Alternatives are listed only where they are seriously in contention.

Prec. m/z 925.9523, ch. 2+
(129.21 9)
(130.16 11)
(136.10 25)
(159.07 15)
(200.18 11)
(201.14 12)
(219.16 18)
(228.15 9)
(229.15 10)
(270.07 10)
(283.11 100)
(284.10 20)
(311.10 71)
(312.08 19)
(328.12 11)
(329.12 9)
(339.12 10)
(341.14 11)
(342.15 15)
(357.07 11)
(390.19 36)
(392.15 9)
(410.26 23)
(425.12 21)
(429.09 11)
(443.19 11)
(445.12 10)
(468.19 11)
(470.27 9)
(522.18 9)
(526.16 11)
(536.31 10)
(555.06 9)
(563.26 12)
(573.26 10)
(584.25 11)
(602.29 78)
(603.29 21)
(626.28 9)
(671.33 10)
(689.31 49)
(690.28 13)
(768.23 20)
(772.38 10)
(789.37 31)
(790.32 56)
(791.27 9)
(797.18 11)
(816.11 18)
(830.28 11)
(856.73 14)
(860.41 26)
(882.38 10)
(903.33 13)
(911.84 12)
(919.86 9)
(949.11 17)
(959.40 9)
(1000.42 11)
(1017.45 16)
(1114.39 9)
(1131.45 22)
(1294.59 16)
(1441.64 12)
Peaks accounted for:
- y4, 390.19
- y6, 602.29
- y7, 689.31
- y8, 790.32
- y9, 903.33
- y10, 1017.45
- y11, 1131.45
- y12, 1294.59
- y13, 1441.64
- b2, 311.10
- b3, 410.26
- y2-H2O, 228.15
- y2-NH3, 229.15
- y6-H2O, 584.25
- y7-H2O, 671.33
- y8-H2O, 772.38
- y10-NH3, 1000.42
- b3-H2O, 392.15
- a2, 283.11
- y6+i, 603.29
- y7+i, 690.28
- y8+i, 791.27
Proposed sequence: YFVFYNNLTSPDGSVK, 99%
Modified residues: none | Formula: C87H123N19O26 | Calculated monoisotopic mass: 1849.8887 Da | Matched intensity: 52% | Backbone bonds with an ion: 10 of 15 | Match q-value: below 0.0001 | From protein: Stress protein (Tery_0707, Q118D3) | Position in protein: 60-75 | Taxon: Trichodesmium erythraeum | Observed mass: 1849.890 Da | Stretches of unproven order: Y1-F2, P11-D12, G13-K16

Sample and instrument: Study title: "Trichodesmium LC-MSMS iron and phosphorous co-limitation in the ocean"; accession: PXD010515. organism=Trichodesmium erythraeum IMS101. Recorded for this sample: strain: IMS101. Digestion protease: trypsin. Mass spectrometer: Orbitrap Fusion. The fragment scans are low resolution (about ±0.5 m/z).